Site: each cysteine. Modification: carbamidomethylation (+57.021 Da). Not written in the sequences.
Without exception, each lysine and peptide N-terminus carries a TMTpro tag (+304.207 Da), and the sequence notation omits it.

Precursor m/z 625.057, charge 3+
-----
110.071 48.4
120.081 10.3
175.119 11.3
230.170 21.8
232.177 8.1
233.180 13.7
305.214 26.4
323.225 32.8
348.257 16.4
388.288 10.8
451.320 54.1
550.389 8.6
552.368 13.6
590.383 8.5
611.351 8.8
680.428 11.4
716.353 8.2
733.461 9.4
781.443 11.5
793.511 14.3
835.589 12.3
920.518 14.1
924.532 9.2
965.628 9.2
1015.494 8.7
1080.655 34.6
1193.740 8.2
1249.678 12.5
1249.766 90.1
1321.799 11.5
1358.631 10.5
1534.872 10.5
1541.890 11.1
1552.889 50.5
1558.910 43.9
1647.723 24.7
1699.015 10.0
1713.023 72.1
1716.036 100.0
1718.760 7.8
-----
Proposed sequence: LKDDIQTK, 99%
PTMs: only the fixed ones; Elemental formula: C65[13C]21H148N14[15N]6O24; Calculated monoisotopic mass: 1872.1502 Da; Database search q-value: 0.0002; Protein: Citron rho-interacting kinase (Cit, E9PSL7); Location: 716-723; Protein's organism: Rattus norvegicus; Order not fixed by the main ion series: L1-D3
Peak annotations: y1 (451.320) | y2 (552.368) | y3 (680.428) | y4 (793.511) | b3 (965.628) | b4 (1080.655) | b5 (1193.740) | b6 (1321.799) | intact tag (305.214)

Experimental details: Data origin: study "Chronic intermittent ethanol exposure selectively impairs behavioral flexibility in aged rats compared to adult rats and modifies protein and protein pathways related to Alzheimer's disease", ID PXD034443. Source species: Rattus norvegicus. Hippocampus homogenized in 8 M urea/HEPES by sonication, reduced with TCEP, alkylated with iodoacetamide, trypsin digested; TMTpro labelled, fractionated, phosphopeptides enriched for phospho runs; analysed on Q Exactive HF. Sample conditions: material: hippocampus; time: aged (70 weeks old at start); tmt mix: ethanol gavage and water gavage rats; fraction: 10. Proteolysis was carried out with trypsin. The instrument used was Q Exactive HF.